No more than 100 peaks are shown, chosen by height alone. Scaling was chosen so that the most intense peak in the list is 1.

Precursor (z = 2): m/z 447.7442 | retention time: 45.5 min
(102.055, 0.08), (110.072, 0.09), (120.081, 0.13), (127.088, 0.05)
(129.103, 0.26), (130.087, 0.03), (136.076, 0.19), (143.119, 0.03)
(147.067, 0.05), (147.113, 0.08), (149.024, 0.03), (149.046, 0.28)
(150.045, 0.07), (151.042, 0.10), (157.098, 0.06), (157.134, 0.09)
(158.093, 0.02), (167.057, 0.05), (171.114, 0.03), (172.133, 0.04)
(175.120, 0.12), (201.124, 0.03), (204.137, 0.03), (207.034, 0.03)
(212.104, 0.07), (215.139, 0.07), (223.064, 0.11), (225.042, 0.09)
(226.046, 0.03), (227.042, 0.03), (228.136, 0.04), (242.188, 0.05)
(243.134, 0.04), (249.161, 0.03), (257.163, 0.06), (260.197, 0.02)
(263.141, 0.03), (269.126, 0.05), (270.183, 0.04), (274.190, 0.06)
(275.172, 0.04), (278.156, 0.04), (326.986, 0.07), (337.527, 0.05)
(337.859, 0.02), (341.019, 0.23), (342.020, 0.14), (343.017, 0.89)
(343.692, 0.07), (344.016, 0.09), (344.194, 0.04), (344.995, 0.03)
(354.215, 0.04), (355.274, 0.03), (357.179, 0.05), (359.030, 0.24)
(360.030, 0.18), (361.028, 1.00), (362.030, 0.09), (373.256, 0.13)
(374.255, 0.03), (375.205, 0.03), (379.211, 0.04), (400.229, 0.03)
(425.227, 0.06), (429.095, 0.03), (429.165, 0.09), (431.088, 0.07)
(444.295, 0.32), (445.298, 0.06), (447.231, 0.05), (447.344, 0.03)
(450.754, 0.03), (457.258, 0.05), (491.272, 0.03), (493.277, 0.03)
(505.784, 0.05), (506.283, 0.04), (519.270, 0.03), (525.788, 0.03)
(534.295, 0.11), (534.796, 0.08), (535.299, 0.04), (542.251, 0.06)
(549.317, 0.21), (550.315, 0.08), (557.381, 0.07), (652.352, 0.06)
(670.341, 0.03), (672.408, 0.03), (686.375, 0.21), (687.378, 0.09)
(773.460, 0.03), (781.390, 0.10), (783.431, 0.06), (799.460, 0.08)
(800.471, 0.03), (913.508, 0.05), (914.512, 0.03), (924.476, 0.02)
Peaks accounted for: 102.06: imm(E), 120.08: imm(F), 129.10: y1-18, 130.09: y1-17, 147.11: y1, 215.14: a2, 243.13: b2, 278.16: y2, 357.18: b3, 425.23: y3, 652.35: y5, 781.39: y6
Peptide: IENIFMK
Certainty: highly likely
Other contenders: none in contention
Elemental formula: C41H67N9O11S | Explained intensity: 11% | Backbone bonds with an ion: 6 of 6 | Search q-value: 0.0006 | Protein: Mitochondrial metalloendopeptidase OMA1 (OMA1, P36163) | Location: 132-138 | Neutral mass: 893.474 Da

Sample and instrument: The analysed material came from Saccharomyces cerevisiae. The sample: material: mitochondria; genotype: fmp40 deletion; method: Orbitrap Exploris 480, DDA positive mode. Proteolytic enzyme: trypsin. Spectra were acquired by HCD fragmentation.